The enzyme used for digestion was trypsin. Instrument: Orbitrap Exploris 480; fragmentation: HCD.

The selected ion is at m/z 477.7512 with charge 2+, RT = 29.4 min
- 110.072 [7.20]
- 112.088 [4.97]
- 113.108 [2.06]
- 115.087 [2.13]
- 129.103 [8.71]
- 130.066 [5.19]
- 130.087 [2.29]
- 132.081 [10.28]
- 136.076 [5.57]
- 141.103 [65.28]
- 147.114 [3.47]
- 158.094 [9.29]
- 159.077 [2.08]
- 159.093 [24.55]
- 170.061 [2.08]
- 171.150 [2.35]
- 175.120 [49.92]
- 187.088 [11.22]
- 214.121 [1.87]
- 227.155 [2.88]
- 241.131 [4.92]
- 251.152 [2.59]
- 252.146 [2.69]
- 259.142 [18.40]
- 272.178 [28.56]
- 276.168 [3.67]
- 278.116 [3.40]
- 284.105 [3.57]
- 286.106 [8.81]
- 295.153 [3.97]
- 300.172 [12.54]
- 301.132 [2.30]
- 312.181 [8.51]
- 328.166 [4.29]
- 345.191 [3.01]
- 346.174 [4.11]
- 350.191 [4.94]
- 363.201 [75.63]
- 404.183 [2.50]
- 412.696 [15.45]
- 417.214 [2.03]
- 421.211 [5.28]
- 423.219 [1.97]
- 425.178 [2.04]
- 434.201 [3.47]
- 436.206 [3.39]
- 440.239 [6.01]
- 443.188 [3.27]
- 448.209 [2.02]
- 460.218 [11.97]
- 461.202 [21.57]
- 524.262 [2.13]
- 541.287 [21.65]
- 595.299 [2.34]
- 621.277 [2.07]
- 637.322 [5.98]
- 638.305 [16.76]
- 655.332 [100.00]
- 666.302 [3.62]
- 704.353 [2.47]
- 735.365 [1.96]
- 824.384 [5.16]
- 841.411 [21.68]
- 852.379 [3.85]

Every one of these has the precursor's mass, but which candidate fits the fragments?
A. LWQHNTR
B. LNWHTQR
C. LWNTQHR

C
Compare the matched b and y ions: 7 for A, 4 for B and 9 for C.

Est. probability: 99%
Ion assignments:
175.120 y1
312.181 y2
440.239 y3
541.287 y4
655.332 y5
328.166 y5^2+
841.411 y6
421.211 y6^2+
300.172 b2
158.094 y1-NH3
295.153 y2-NH3
524.262 y4-NH3
637.322 y5-H2O
638.305 y5-NH3
824.384 y6-NH3
412.696 y6-NH3^2+
272.178 a2
301.132 int(WN)
110.072 imm(H)
112.088 imm(R-NH3)
159.093 imm(W)